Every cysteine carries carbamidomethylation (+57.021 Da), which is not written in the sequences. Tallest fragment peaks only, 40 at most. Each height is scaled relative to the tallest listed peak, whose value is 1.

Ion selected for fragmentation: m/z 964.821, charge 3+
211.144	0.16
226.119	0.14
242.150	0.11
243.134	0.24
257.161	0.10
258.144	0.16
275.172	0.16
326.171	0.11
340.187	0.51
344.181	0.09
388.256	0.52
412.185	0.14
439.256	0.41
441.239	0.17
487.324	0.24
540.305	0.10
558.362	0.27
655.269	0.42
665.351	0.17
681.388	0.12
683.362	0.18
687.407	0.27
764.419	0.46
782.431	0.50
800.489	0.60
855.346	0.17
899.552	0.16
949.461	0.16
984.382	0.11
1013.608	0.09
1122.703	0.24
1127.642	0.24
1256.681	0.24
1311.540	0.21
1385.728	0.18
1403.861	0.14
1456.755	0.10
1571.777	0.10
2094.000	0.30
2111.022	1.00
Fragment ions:
m/z 211.14: internal-PI
m/z 226.12: internal-PQ
m/z 242.15: internal-LQ
m/z 243.13: b_2+
m/z 257.16: y_2-H2O+
m/z 258.14: y_2-NH3+
m/z 275.17: y_2+
m/z 326.17: b_3-H2O+
m/z 340.19: internal-PIE
m/z 344.18: b_3+
m/z 388.26: y_3+
m/z 412.19: internal-PQGE
m/z 439.26: internal-PIEV
m/z 441.24: b_4+
m/z 487.32: y_4+
m/z 558.36: y_5+
m/z 655.27: internal-PQGEQD
m/z 665.35: b_6-H2O+
m/z 683.36: b_6+
m/z 687.41: y_6+
m/z 764.42: b_7-H2O+
m/z 782.43: b_7+
m/z 800.49: y_7+
m/z 899.55: y_8+
m/z 1013.61: y_9+
m/z 1127.64: y_10+
m/z 1256.68: y_11+
m/z 1385.73: y_12+
m/z 1456.76: y_13+
m/z 2094.00: y_19-NH3+
m/z 2111.02: y_19+
Peptide: LETPIEVPQGEQDAEENNVLEAVLQK - very strong, 99%
Monoisotopic mass: 2891.4400 Da
Cleavages seen: 17 of 25
Stretches of unproven order: L1-E2, I5-E6, P8-D13, Q25-K26

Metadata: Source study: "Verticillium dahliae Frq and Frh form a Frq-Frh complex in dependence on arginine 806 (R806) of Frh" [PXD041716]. Derived from Verticillium dahliae JR2. Sample details: strain: JR2; material: mycelium; medium: simulated xylem medium; time: 2 days; extract: GFP pull-down eluate. The sample was digested using trypsin. Data acquired on Q Exactive HF. Fragment peaks have been charge-reduced to 1+ wherever their charge could be determined.